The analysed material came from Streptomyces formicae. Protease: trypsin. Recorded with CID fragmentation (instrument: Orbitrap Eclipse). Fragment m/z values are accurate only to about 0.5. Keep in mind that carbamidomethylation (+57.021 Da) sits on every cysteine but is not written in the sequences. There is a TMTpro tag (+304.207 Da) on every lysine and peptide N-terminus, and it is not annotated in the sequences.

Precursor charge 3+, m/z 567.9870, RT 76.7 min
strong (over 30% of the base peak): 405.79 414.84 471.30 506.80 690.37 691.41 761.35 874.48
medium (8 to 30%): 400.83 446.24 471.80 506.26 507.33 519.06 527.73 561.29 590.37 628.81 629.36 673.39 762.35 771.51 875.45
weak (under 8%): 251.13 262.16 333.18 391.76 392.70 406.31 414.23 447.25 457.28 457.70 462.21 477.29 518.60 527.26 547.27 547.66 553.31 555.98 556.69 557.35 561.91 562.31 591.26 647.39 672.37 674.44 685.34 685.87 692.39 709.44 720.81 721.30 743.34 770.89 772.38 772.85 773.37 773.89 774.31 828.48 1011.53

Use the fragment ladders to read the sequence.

The neutral mass of the precursor (m/z 567.9870, 3+) is 1700.939 Da.

y ions: C-terminus first, starting mass water plus a proton (19.018):
y2 262.16: +243.14 = a gap (could be D + Q, or E + N, or G + W, or R + S, in either order)
y3 333.18: +71.02 = A
y4 446.24: +113.06 = L/I
y5 561.29: +115.05 = D
y6 690.37: +129.08 = E
y7 761.35: +70.98 = A
y8 874.48: +113.13 = L/I
y9 1011.53: +137.05 = H
Last y ion to MH+: 690.42 = a gap of unknown composition

We read the b series from the N-terminus, starting from a proton (1.007):
b2 477.29: +476.28 = a gap (could be A + T, or D + G, after taking off the terminal +304.21, in either order)
b3 590.37: +113.08 = L/I
b4 691.41: +101.04 = T
b5 828.48: +137.07 = H

Partial sequence: [gap 476.28]LTHLAEDLA[gap 243.14]. Each L may be isoleucine.

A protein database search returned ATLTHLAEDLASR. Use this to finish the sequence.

- [TMTpro]-AT: calculated 476.292, observed 476.28
- SR: calculated 243.133, observed 243.14
Peptide mass: 1700.938 Da (calculated).

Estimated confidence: 99%
Marked peaks: 262.16 y2 | 333.18 y3 | 446.24 y4 | 561.29 y5 | 690.37 y6 | 761.35 y7 | 874.48 y8 | 1011.53 y9 | 506.26 y9^2 | 556.69 y10^2 | 477.29 b2 | 590.37 b3 | 691.41 b4 | 828.48 b5 | 414.84 b5^2 | 471.30 b6^2 | 628.81 b9^2 | 685.34 b10^2 | 673.39 b4-18 | 447.25 y4 iso1 | 591.26 b3 iso1 | 674.44 b4-18 iso1 | 692.39 b4 iso1 | 762.35 y7 iso1 | 875.45 y8 iso1